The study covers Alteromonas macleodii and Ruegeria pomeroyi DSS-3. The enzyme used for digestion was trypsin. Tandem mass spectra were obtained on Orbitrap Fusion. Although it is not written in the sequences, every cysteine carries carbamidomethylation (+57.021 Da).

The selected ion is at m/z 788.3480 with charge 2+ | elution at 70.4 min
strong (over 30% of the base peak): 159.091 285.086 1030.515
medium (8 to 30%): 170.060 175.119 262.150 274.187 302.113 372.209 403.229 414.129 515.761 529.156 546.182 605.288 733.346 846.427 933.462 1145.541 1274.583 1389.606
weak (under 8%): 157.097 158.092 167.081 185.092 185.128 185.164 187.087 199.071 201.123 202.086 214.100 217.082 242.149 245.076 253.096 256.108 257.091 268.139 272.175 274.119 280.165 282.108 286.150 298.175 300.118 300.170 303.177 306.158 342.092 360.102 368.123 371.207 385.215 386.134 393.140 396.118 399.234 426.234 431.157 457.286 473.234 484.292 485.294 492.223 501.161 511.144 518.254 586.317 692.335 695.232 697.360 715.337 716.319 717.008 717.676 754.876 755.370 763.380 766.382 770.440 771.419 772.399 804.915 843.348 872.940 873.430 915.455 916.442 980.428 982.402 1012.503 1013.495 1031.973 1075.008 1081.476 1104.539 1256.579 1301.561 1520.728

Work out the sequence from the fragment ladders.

The precursor's neutral mass is 1574.681 Da, given m/z 788.3480 and charge 2+.

Start at 19.018 (water plus a proton) and follow the y series from the C-terminus:
y1 175.119: +156.101 = R
y2 274.187: +99.068 = V
y3 403.229: +129.042 = E
y4 518.254: +115.025 = D
y5 605.288: +87.034 = S
y6 733.346: +128.058 = Q
y7 846.427: +113.081 = L/I
y8 933.462: +87.035 = S
y9 1030.515: +97.053 = P
y10 1145.541: +115.026 = D
y11 1274.583: +129.042 = E
y12 1389.606: +115.023 = D
Step from the final y ion to the whole peptide (MH+): 186.08 = W

From the N-terminus, the b series, with one proton (1.007) as its origin:
b2 302.113: +301.106 = a gap that may be D + W (this step gives no order)
b3 431.157: +129.044 = E
b4 546.182: +115.025 = D
b? 843.348: +297.166 = an unassigned stretch

matched_peptide = WDEDPSIQSDEVR; calculated_mass = 1574.685 Da. The ladders do not distinguish L from I.

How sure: 0.99
Fragment matches: 1030.515 = y9; 159.091 = imm. W; 733.346 = y6; 175.119 = y1; 302.113 = b2; 605.288 = y5; 515.761 = y9++; 933.462 = y8; 1274.583 = y11; 1145.541 = y10; 274.187 = y2; 1389.606 = y12; 846.427 = y7; 403.229 = y3; 546.182 = b4; 185.092 = int PS; 716.319 = y6-NH3; 1013.495 = y9-NH3; 518.254 = y4; 1012.503 = y9-H2O; 274.119 = a2; 431.157 = b3; 245.076 = int DE; 715.337 = y6-H2O; 360.102 = int DED; 426.234 = int PSIQ; 1256.579 = y11-H2O; 280.165 = int PSI-H2O; 158.092 = y1-NH3; 157.097 = int PS-CO; 167.081 = int PS-H2O; 298.175 = int PSI; 242.149 = int IQ; 282.108 = int DPS-H2O; 201.123 = int SI; 217.082 = int DE-CO; 385.215 = y3-H2O; 843.348 = b7; 916.442 = y8-NH3; 342.092 = int DED-H2O; 300.118 = int DPS; 915.455 = y8-H2O